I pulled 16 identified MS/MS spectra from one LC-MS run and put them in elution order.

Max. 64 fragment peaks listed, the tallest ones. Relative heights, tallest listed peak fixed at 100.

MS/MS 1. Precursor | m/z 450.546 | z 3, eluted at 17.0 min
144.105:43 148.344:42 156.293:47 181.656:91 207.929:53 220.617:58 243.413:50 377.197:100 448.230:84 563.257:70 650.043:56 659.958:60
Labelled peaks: y3 = 377.197, y4 = 448.230, y5 = 563.257, b4-NH3++ = 220.617
First choice: KRGDSDQDAMAR
Probability: 90%
PTMs: none | Elemental formula: C51H88N20O21S | Intensity explained: 41% | Organism: Mycobacterium tuberculosis

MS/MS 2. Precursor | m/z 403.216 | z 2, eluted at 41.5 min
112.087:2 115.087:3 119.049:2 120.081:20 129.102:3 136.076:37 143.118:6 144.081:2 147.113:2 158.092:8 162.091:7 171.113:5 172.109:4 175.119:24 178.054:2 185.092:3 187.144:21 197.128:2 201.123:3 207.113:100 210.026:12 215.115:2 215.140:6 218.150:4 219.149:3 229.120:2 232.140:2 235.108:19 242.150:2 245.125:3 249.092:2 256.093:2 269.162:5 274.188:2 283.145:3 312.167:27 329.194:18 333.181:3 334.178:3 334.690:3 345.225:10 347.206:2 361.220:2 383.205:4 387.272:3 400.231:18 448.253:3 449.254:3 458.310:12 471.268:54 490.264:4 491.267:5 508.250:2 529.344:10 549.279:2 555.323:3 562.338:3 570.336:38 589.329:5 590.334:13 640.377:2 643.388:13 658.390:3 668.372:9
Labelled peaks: y1 = 175.119, y4 = 458.310, y3 = 345.225, y5 = 529.344, y1-NH3 = 158.092, y6 = 658.390, y6-H2O = 640.377, a2 = 249.092, immonium R-NH3 = 112.087
First choice: M[+15.9949]EAIGIR
Probability: 90%
PTMs: oxidation on M1 | Elemental formula: C33H60N10O11S | Intensity explained: 12% | Organism: Mycobacterium tuberculosis

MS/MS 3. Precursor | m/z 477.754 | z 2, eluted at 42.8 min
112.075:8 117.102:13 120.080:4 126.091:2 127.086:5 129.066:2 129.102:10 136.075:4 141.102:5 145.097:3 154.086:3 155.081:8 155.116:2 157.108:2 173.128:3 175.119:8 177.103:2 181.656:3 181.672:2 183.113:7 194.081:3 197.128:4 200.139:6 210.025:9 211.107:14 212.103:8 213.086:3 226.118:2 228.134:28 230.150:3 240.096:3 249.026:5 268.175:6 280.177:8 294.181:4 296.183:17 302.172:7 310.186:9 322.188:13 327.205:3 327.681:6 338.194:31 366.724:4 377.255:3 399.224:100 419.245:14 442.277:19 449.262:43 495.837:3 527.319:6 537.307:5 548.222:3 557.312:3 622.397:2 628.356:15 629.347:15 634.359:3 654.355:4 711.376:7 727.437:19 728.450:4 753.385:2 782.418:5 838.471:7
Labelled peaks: y4 = 442.277, b2-H2O = 155.081, y1 = 175.119, y7 = 711.376, y6++ = 327.681, y8 = 782.418, y6 = 654.355, a2 = 145.097, b3-H2O = 226.118, y1-H2O = 157.108
First choice: ATAGPDPLGR
Probability: 90%
PTMs: none | Elemental formula: C40H67N13O14 | Intensity explained: 11% | Organism: Mycobacterium tuberculosis

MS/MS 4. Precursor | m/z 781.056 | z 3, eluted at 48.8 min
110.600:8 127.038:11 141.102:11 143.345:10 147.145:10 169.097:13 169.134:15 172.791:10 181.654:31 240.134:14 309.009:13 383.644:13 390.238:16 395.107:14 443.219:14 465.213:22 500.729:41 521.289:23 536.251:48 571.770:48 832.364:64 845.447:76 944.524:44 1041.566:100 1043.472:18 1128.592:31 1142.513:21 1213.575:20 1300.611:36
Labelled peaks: y12 = 1041.566, y10 = 845.447, b7 = 832.364, b11++ = 571.770, b10++ = 536.251, y11 = 944.524, b9++ = 500.729, b13 = 1300.611, y13 = 1128.592, y12++ = 521.289, b8++ = 465.213, b11 = 1142.513, b12 = 1213.575, y4 = 390.238, internal PAA = 240.134, internal PA = 169.097, internal PA-CO = 141.102
First choice: VRC[+57.0215]ETGEPAAAASPVGGGANVATAK
Probability: 90%
PTMs: carbamidomethylation on C3 | Elemental formula: C96H161N31O35S | Intensity explained: 79% | Organism: Mycobacterium tuberculosis

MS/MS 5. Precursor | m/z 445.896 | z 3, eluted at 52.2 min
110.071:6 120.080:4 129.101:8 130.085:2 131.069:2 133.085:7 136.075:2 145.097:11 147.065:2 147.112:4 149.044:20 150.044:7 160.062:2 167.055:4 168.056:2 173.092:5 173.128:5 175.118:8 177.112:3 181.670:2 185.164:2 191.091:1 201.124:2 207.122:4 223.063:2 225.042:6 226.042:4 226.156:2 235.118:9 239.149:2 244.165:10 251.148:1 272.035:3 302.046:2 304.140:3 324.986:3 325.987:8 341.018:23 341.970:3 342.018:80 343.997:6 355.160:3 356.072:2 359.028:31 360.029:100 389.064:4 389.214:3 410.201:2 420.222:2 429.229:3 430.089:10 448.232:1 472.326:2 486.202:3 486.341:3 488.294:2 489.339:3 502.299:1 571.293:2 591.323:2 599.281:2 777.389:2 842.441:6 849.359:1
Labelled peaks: a2 = 145.097, y2 = 244.165, y1-H2O = 129.101, y8 = 842.441, immonium H = 110.071, b2 = 173.092, y1 = 147.112, y1-NH3 = 130.085, y2-H2O = 226.156
First choice: TASPHPAADMLPK
Probability: 90%
PTMs: none | Elemental formula: C58H94N16O18S | Intensity explained: 11% | Organism: Mycobacterium tuberculosis

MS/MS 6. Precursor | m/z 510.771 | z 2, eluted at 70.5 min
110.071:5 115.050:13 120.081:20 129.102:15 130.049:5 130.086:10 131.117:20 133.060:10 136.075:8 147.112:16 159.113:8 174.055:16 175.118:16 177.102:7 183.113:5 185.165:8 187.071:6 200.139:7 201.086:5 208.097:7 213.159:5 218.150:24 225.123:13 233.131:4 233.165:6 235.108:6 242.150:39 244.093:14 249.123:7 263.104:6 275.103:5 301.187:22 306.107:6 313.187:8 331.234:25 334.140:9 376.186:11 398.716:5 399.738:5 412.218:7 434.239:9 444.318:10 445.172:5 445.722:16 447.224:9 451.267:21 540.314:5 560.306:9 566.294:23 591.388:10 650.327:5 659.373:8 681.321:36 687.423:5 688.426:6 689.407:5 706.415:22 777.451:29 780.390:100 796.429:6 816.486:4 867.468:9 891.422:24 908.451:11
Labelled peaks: y7 = 777.451, y3 = 331.234, y2 = 218.150, y6 = 706.415, immonium F = 120.081, y1 = 147.112, y1-H2O = 129.102, b3 = 244.093, b2 = 115.050, internal DFI = 376.186, y5 = 591.388, y4 = 444.318, y1-NH3 = 130.086, internal ADF = 334.140, internal ADFI = 447.224, y2-H2O = 200.139
First choice: GGEADFILAK
Probability: 99%
PTMs: none | Elemental formula: C46H73N11O15 | Intensity explained: 30% | Organism: Mycobacterium tuberculosis
Likely also present: LQVDDYLR [z=2] - y1 = 175.118, b2 = 242.150, y3 = 451.267, y4 = 566.294, y5 = 681.321, y6 = 780.390, y7 = 908.451

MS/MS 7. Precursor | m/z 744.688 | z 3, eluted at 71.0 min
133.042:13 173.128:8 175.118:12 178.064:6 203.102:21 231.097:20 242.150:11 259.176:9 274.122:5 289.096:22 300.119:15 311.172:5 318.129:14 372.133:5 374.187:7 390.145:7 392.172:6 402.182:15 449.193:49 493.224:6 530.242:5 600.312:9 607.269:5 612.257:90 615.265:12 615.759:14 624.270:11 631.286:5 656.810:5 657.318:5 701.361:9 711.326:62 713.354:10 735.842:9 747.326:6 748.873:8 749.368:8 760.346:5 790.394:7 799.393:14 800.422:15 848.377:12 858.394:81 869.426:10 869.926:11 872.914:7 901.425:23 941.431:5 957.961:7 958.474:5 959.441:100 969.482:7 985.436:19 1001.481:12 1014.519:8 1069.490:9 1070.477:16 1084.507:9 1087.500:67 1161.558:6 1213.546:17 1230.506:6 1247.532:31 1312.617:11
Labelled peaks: y16++ = 901.425, a2 = 203.102, b2 = 231.097, y8 = 985.436, y10 = 1213.546, b3-H2O = 300.119, y14++ = 799.393, b3 = 318.129, y18++ = 1001.481, y7 = 848.377, y1 = 175.118, y16-CH4SO++ M+1 = 869.926, y11 = 1312.617, y12++ = 713.354, y16-CH4SO++ = 869.426, y9 = 1084.507, y13++ M+1 = 749.368, y13++ = 748.873, y17++ = 957.961, y18-CH4SO++ = 969.482, y14-H2O++ = 790.394, y15++ = 872.914, y8++ = 493.224, y6 = 747.326, y11++ M+1 = 657.318, y10++ = 607.269, y11++ = 656.810
First choice: TESLGM[+15.9949]TALVEVHTEQEADR
Probability: 99%
PTMs: oxidation on M6 | Elemental formula: C91H150N26O37S | Intensity explained: 29% | Organism: Mycobacterium tuberculosis
Likely also present: GGVIM[+15.9949]DVVTPEQAR [z=2] - y5 = 600.312, y6 = 701.361, y7 = 800.422, y9 = 1014.519, y10 = 1161.558

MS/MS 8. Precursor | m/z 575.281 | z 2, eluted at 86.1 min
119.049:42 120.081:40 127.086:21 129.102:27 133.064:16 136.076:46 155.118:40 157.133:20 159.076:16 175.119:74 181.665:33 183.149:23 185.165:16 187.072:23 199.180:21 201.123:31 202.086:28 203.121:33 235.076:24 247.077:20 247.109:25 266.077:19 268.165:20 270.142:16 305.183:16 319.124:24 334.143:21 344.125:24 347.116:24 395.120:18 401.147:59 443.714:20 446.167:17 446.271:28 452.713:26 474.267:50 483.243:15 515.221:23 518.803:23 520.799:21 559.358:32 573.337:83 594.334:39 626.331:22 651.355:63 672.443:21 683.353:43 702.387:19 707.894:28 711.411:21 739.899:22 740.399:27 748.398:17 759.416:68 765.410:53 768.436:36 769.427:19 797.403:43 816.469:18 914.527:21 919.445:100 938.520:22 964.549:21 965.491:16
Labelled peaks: y7 = 919.445, y5 = 573.337, y1 = 175.119, y6 = 759.416, y4 = 474.267, a2 = 203.121
First choice: VMC[+57.0215]WVALDR
Probability: 99%
PTMs: carbamidomethylation on C3 | Elemental formula: C50H80N14O13S2 | Intensity explained: 21% | Organism: Mycobacterium tuberculosis

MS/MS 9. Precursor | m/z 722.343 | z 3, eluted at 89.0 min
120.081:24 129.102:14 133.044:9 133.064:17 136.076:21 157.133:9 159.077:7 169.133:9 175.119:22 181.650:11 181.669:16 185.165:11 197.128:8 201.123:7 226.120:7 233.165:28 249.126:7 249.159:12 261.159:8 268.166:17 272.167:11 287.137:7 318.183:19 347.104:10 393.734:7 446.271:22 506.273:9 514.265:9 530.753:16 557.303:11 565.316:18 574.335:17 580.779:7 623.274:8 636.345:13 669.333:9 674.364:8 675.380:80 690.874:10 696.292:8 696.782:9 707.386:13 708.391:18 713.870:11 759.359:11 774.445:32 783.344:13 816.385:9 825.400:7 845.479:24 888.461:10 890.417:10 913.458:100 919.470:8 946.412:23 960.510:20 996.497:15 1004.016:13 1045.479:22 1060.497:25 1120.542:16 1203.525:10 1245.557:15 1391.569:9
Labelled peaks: y6 = 675.380, y7 = 774.445, immonium F = 120.081, y8 = 845.479, b8 = 946.412, y4 = 446.271, b9 = 1045.479, y1 = 175.119, immonium Y = 136.076, y9 = 960.510, y5 = 574.335, y10 = 1120.542, b7 = 783.344, y5-NH3 = 557.303, internal C[+57.0215]DA = 347.104, b12 = 1391.569, immonium C(cam) = 133.044, b12++ = 696.292, b3 = 287.137
First choice: GQTPHFDYVC[+57.0215]DAVTQGLTR
Probability: 99%
PTMs: carbamidomethylation on C10 | Elemental formula: C93H141N27O31S | Intensity explained: 39% | Organism: Mycobacterium tuberculosis

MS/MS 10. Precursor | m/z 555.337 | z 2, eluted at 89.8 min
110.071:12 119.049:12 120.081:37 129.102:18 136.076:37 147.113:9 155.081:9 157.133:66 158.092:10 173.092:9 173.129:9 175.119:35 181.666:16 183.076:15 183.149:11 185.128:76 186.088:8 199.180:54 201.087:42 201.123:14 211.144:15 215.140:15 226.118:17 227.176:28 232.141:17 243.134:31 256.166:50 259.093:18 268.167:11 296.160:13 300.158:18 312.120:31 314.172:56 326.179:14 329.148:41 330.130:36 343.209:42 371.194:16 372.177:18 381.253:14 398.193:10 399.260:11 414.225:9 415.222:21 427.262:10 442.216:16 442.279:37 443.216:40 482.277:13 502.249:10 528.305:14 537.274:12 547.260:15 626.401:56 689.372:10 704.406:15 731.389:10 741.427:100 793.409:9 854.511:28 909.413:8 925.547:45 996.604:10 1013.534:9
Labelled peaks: y7 = 741.427, b2 = 185.128, a2 = 157.133, y6 = 626.401, b3 = 256.166, y9 = 925.547, y3 = 343.209, y4 = 442.279, y1 = 175.119, y8 = 854.511, internal ALD = 300.158, internal AALD = 371.194, internal ALVP = 381.253, y3-NH3 = 326.179, internal VPA = 268.167, y1-NH3 = 158.092
First choice: LAALDALVPAR
Probability: 99%
PTMs: none | Elemental formula: C50H88N14O14 | Intensity explained: 41% | Organism: Mycobacterium tuberculosis

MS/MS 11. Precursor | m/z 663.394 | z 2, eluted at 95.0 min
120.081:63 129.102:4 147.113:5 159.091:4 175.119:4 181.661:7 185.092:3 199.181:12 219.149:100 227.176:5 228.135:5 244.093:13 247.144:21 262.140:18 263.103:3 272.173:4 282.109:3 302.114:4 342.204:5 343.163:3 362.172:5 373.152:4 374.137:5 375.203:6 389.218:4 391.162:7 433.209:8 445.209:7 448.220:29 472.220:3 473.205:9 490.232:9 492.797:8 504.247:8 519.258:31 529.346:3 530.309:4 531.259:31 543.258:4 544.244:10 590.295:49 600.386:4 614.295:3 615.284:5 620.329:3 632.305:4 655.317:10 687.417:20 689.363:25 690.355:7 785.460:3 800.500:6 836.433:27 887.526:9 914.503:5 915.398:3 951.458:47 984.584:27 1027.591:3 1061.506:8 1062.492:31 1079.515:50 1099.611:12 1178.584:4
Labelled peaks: y10 = 984.584, y7 = 687.417, y11 = 1099.611, a2 = 199.181, y9 = 887.526, y10++ = 492.797, y8 = 800.500, b2 = 227.176, b3 = 342.204, y1 = 175.119, y6 = 600.386, y5 = 529.346
First choice: LLDPSISAAGILR
Probability: 90%
PTMs: none | Elemental formula: C59H104N16O18 | Intensity explained: 14% | Organism: Mycobacterium tuberculosis
Likely also present: FVQDFVAAWDK [z=2] - y1 = 147.113, b2 = 247.144, y2 = 262.140, b3 = 375.203, y3 = 448.220, b4 = 490.232, y4 = 519.258, y5 = 590.295, y6 = 689.363, y7 = 836.433, y8 = 951.458, y9 = 1079.515, y10 = 1178.584

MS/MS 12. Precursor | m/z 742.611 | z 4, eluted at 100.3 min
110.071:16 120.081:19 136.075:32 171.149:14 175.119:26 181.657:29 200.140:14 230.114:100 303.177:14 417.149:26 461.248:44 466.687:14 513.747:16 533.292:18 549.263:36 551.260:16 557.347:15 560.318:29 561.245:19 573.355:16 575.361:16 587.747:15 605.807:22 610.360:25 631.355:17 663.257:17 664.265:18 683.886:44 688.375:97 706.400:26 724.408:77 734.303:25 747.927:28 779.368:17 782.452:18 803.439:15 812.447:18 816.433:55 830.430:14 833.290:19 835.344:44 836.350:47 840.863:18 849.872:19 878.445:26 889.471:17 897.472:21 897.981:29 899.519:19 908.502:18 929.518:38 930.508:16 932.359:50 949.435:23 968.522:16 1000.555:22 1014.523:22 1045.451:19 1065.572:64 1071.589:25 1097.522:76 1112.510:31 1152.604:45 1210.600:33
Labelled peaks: y9 = 1065.572, b8 = 932.359, y10 = 1152.604, immonium Y = 136.075, y1 = 175.119, y7 = 897.472, immonium F = 120.081, b17-H2O++ = 849.872, y9++ = 533.292, y6 = 782.452, immonium H = 110.071, y8 = 968.522, b8++ = 466.687
First choice: EC[+57.0215]AHAHPEAQGPATGTTVSPADFYALLR
Probability: 90%
PTMs: carbamidomethylation on C2 | Elemental formula: C129H195N37O42S | Intensity explained: 19% | Organism: Mycobacterium tuberculosis
Likely also present: TADVRPGDDVAIVGLGGVGM[+15.9949]AALQGAVSAGAR [z=4] - y3 = 303.177, y5 = 461.248, y6 = 560.318, y7 = 631.355, y8 = 688.375, y9 = 816.433, y10 = 929.518, y11 = 1000.555, y12 = 1071.589, b11 = 1097.522, b12 = 1210.600

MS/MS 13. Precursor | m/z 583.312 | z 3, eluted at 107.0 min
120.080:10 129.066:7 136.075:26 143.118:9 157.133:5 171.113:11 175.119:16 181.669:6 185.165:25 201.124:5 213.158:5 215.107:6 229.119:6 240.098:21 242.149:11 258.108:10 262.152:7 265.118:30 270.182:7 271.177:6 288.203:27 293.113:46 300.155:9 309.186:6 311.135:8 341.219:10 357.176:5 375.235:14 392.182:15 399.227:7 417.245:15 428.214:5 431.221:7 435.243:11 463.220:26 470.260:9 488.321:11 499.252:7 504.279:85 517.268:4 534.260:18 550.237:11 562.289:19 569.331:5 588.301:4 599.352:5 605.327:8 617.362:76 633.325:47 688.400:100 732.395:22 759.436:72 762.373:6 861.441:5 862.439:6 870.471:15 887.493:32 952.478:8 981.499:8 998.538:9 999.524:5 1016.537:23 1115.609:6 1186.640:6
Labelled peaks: y6 = 688.400, y4 = 504.279, y5 = 617.362, y7 = 759.436, b6 = 633.325, b2 = 293.113, y8 = 887.493, a2 = 265.118, y2 = 288.203, immonium Y = 136.075, b4 = 463.220, y9 = 1016.537, b7 = 732.395, internal EQ-H2O = 240.098, b5 = 562.289, y1 = 175.119, b3 = 392.182, y8-NH3 = 870.471, y3 = 417.245, y8-H2O++ = 435.243, internal VA = 171.113, internal AVA = 242.149, internal EQ = 258.108, internal VAVA = 341.219, internal EVA = 300.155, internal VA-CO = 143.118, a6 = 605.327, internal EVAV = 399.227, internal VAV = 270.182, internal EV = 229.119, y10 = 1115.609, y5++ = 309.186, b8 M+1 = 862.439, y11 = 1186.640, y2-NH3 = 271.177, b8 = 861.441, internal VEQ = 357.176, internal AVEQ = 428.214, y5-H2O = 599.352, internal LS = 201.124
First choice: YEVAVAVEQAALSELR
Probability: 99%
PTMs: none | Elemental formula: C77H126N20O26 | Intensity explained: 81% | Organism: Mycobacterium tuberculosis

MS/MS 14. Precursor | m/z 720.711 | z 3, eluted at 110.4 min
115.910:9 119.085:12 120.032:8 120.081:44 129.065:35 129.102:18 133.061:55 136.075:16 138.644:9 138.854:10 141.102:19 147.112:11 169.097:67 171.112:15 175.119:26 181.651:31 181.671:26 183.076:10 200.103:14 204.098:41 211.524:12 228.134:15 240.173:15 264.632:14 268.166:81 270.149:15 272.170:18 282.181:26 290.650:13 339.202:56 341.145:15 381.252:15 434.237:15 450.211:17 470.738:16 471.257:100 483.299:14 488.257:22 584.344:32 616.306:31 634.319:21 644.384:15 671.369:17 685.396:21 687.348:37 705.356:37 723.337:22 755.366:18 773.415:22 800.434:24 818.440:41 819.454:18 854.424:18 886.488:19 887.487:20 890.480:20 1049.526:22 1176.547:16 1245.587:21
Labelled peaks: y6 = 471.257, internal PAV = 268.166, internal PAVA = 339.202, y2 = 133.061, immonium F = 120.081, b9 = 818.440, y3 = 204.098, b8 = 705.356, b8-H2O = 687.348, y7 = 584.344, b7-H2O = 616.306, internal LPA = 282.181, b9-H2O = 800.434, b14-H2O = 1245.587, b7 = 634.319, b13 = 1176.547, internal GGL = 228.134, internal LPAV = 381.252
First choice: FSGGLATAIADGDSVTILPAVAGG
Probability: 90%
PTMs: none | Elemental formula: C95H154N24O33 | Intensity explained: 48% | Organism: Mycobacterium tuberculosis

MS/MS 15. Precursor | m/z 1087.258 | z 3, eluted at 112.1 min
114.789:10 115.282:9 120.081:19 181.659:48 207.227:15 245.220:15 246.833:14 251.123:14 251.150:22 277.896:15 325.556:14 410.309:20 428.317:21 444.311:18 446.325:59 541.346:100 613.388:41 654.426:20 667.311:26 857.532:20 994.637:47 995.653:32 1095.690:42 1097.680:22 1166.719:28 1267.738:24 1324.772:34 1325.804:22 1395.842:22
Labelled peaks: y5 = 541.346, y10 = 994.637, y11 = 1095.690, y14 = 1324.772, y12 = 1166.719, y15 = 1395.842, b2 = 251.150, y6 = 654.426, immonium F = 120.081
First choice: IHPALLDAC[+57.0215]FQSVGAGVQAGTATGGLLLPLGVR
Probability: 90%
PTMs: carbamidomethylation on C9 | Elemental formula: C145H239N41O42S | Intensity explained: 42% | Organism: Mycobacterium tuberculosis

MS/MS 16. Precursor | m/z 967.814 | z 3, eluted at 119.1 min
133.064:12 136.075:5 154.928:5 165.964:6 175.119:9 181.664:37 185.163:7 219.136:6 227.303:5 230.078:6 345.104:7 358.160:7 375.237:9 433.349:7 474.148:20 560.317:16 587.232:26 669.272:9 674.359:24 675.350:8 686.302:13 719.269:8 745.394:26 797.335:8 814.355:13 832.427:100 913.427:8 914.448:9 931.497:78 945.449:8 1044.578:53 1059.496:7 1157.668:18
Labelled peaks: y8 = 832.427, y9 = 931.497, y10 = 1044.578, b5 = 587.232, y7 = 745.394, y6 = 674.359, b4 = 474.148, y11 = 1157.668, y5 = 560.317, b8 = 814.355, b6 = 686.302, y1 = 175.119, b6-NH3 = 669.272, y3 = 375.237, b9 = 913.427, b8-NH3 = 797.335, b3 = 345.104, internal DEL = 358.160, b2 = 230.078
First choice: DNDELVGAVLC[+57.0215]SAGDDLLLVSANGQSIR
Probability: 99%
PTMs: carbamidomethylation on C11 | Elemental formula: C120H201N35O46S | Intensity explained: 78% | Organism: Mycobacterium tuberculosis

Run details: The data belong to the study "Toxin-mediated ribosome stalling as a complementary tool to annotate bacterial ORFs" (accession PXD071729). In terms of species, the sample is from Mycobacterium tuberculosis H37Rv. Proteolysis: trypsin. Spectra from Orbitrap Eclipse.